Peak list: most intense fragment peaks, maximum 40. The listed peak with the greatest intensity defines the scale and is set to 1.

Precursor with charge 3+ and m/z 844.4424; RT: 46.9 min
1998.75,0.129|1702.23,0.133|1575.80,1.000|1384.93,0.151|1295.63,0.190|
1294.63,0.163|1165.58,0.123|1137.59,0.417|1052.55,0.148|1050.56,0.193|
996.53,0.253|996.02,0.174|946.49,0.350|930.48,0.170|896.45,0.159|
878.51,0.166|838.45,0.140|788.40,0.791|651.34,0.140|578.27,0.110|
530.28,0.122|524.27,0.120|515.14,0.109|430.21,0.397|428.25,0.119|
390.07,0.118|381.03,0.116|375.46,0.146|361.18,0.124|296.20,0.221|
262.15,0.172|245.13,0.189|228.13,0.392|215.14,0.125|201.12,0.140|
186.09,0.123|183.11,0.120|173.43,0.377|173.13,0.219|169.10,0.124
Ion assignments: 262.15 is y2 +SR; 651.34 is y5 +LFE; 878.51 is y7 +VK; 1050.56 is y9 +GD; 1165.58 is y10 +D; 1294.63 is y11 +E; 1575.80 is y14 +PAL; 788.40 is y14 2+; 930.48 is y17 2+ +GQV; 1052.55 is y19 2+ +PF; 201.12 is b2 +IS; 428.25 is b4 +LN; 183.11 is b2-H2O; 296.20 is b3-H2O; 173.13 is a2; 838.45 is parent-H2O 3+; 169.10 is int PA; 186.09 is int GQ; 228.13 is int LN; 245.13 is int PF; 430.21 is int PFGQ; 1295.63 is y11 isotope
Sequence: ISLNPFGQVPALEDGDVKLFESR (90%)
PTMs: none; Explained intensity: 63%; Bond coverage: 10 of 22; Protein: glutathione transferase (BVRB_8g201810, A0A0J8E0F9); Protein positions: 46-68; Organism: Beta vulgaris; Neutral mass: 2530.305 Da; Order not shown by the fragments: I1-S2, L3-N4, P5-F6, G7-V9, P10-L12, G15-D16, V17-K18, L19-E21, S22-R23

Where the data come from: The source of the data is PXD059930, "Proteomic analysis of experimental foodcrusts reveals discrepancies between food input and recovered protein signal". Protease used: trypsin. Instrument and fragmentation method: Orbitrap Fusion, HCD.